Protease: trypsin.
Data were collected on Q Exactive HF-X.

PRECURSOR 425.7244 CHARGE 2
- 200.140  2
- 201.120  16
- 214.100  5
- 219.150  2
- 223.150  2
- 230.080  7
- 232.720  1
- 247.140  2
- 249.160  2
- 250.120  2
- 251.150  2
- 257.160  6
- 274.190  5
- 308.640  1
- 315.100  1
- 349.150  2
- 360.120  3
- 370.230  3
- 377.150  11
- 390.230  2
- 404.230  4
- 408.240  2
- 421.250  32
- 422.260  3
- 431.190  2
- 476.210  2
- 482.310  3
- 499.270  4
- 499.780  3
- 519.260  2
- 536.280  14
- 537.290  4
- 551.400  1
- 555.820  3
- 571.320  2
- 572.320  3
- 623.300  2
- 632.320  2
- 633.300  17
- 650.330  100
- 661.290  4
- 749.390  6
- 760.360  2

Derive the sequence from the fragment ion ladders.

The precursor is at m/z 425.7244, its charge is 2+, and its neutral mass is 849.434 Da.

The y series goes from the C-terminus, and its starting value is water plus a proton (19.018):
y2 274.190: +255.172 = a mass that would fit R + V
y3 421.250: +147.060 = F
y4 536.280: +115.030 = D
y5 650.330: +114.050 = N
y6 749.390: +99.060 = V
Mass difference, last y ion to MH+: 101.05 = T

These steps get as far as TVNDF<gap 255.172>, leaving the gaps open.

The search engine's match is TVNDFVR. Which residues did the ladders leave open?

VR weighs 255.170, for the gap of 255.172.
Whole peptide: calculated 849.434 Da, measured 849.434.

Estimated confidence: secure, 99%
Peak annotations: 201.120 [b2+], 257.160 [y2-NH3+], 274.190 [y2+], 404.230 [y3-NH3+], 421.250 [y3+], 476.210 [internal VNDF], 519.260 [y4-NH3+], 536.280 [y4+], 632.320 [y5-H2O+], 633.300 [y5-NH3+], 650.330 [y5+], 749.390 [y6+]